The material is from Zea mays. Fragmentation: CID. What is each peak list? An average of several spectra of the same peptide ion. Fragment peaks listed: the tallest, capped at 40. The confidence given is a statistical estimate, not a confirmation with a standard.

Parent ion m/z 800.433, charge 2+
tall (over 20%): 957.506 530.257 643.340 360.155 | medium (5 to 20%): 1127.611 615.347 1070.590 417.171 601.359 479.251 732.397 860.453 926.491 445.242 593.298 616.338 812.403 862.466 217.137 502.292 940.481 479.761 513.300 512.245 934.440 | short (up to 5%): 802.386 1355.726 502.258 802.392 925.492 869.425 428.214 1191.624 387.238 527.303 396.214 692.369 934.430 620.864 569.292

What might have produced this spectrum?
MIDLGLPQMVQNLK
Certainty: very strong
Other contenders: nothing close

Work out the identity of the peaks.
a2: 217.137
b3: 360.155
GLPQ internal: 396.214
a5: 502.258
y4: 502.292
b5-H2O: 512.245
b5: 530.257
y5: 601.359
a6: 615.347
b6: 643.340
y6: 732.397
y7: 860.453
y8-NH3: 940.481
y8: 957.506
y9: 1070.590
y10: 1127.611
y12: 1355.726

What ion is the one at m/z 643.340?
m/z 643.340 is assigned as b6, that is, the first 6 residues (MIDLGL), charge 1+.

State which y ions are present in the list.
y4, y5, y6, y7, y8, y9, y10 and y12.